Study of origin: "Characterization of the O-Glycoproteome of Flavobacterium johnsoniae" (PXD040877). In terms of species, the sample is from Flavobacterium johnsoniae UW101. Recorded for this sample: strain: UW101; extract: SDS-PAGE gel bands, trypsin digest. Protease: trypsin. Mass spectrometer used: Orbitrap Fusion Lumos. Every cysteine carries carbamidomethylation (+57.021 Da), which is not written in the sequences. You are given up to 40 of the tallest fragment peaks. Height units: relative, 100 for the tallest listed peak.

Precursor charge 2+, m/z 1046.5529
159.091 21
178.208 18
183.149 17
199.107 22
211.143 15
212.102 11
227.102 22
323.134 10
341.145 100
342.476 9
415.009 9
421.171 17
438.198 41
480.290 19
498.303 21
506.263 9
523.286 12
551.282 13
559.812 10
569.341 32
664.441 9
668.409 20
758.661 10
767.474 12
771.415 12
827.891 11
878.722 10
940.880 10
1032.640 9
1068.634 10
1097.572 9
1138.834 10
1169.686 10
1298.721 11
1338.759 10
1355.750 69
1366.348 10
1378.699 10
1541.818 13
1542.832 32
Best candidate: [Delta:H(2)C(2)]-EANPLWGETSTLVVAHTLK, strong, 90%
PTMs: an acetaldehyde adduct on the N-terminus
Precursor mass error: -4.2 ppm
Share of listed intensity explained: 73%
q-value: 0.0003
Source protein: Aminopeptidase N-like protein (Fjoh_1773, A5FJ10)
Organism: Flavobacterium johnsoniae
Precursor neutral mass: 2091.091 Da
Order taken from the database: E1-A2, S10-L12, H16-K19
Annotation:
341.145,b3
1355.750,y13
438.198,b4
569.341,y5
199.107,a2
227.102,b2
498.303,y4
159.091,immonium W
668.409,y6
480.290,y4-H2O
421.171,b4-NH3
183.149,internal-PL-CO
211.143,internal-PL
551.282,b5
1541.818,y14
767.474,y7
523.286,a5
771.415,y14++
1298.721,y12
212.102,internal-NP
323.134,b3-H2O
1169.686,y11
1068.634,y10